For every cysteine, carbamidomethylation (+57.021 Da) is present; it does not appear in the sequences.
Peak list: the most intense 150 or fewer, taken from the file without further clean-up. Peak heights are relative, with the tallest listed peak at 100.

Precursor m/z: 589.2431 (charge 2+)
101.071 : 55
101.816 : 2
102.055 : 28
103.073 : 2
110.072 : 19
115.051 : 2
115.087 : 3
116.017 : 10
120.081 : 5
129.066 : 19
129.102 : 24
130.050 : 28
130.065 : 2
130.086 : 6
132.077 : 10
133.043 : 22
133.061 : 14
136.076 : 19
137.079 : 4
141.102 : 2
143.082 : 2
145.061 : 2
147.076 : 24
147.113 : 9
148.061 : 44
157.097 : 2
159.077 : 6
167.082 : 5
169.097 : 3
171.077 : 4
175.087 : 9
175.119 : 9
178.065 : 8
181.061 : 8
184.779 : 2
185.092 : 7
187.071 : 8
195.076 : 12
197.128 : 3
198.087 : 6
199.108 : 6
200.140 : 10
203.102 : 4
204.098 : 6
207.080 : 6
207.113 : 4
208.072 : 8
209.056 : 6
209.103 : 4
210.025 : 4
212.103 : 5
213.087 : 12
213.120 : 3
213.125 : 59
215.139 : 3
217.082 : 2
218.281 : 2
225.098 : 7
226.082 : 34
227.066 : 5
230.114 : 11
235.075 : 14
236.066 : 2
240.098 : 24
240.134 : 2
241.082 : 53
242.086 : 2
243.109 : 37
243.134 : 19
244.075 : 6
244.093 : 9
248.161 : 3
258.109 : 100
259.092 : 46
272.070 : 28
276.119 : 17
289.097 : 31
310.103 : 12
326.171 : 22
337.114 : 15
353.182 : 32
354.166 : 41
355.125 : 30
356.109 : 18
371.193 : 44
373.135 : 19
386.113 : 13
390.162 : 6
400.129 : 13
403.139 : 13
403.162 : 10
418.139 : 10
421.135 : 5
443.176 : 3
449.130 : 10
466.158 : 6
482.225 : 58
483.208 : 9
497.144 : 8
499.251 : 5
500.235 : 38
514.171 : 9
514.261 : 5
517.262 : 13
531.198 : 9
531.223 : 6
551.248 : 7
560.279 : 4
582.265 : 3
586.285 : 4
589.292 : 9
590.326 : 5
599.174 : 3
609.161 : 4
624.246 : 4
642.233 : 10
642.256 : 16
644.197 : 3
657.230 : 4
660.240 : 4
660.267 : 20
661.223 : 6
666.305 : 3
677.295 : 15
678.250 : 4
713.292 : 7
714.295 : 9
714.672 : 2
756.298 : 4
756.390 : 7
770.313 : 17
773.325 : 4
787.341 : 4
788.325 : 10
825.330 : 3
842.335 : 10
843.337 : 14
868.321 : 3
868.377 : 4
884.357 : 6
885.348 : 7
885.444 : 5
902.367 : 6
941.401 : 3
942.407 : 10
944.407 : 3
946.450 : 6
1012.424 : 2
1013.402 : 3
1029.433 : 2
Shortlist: {"QEIECQNQE": 0.99}
Formula: C45H72N14O21S
Theoretical neutral mass: 1176.4717 Da
Mass error: -0.1 ppm
Measured neutral mass: 1176.472 Da
Cleavage: one end was not made by the enzyme
Peak annotations: b2 = 258.109, b4-H2O = 482.225, a1 = 101.071, b2-NH3 = 241.082, y2-NH3 = 259.092, b3 = 371.193, y1 = 148.061, b3-NH3 = 354.166, b4 = 500.235, internal QN = 243.109, b3-H2O = 353.182, internal CQ = 289.097, y1-H2O = 130.050, imm E = 102.055, b2-H2O = 240.098, imm C(cam) = 133.043, b5 = 660.267, y3-NH3 = 373.135, internal EI = 243.134, y2 = 276.119, b6-H2O = 770.313, b5-H2O = 642.256, internal ECQ-H2O = 400.129, internal CQN = 403.139, a2 = 230.114, internal IEC = 403.162, internal ECQ = 418.139, b6 = 788.325, b4-NH3 = 483.208, internal CQNQ = 531.198, b7-NH3 = 885.348, y3 = 390.162, internal IECQ = 531.223, y5-NH3 = 661.223, b7 = 902.367, b7-H2O = 884.357, y5-H2O = 660.240, y5 = 678.250, internal EI-CO = 215.139, b8-NH3 = 1013.402, b8-H2O = 1012.424, b2-NH3 13C = 242.086

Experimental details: The sample under study is from Nicotiana benthamiana. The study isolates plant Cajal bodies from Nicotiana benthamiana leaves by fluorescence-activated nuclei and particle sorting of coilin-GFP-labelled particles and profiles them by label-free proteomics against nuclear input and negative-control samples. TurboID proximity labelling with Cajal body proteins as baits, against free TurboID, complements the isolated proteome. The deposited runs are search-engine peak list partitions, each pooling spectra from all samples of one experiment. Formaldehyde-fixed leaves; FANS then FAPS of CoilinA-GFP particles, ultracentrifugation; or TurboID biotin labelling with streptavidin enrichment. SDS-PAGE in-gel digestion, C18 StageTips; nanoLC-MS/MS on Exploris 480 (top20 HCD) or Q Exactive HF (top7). Sample details: material: leaf; extract: streptavidin-enriched biotinylated proteins; treatment: biotin labelling; method: Q Exactive HF, top7; pooled peak list. The digesting enzyme was trypsin. These are deconvoluted peaks, so an ion of higher charge, the precursor included, can appear at its 1+ m/z.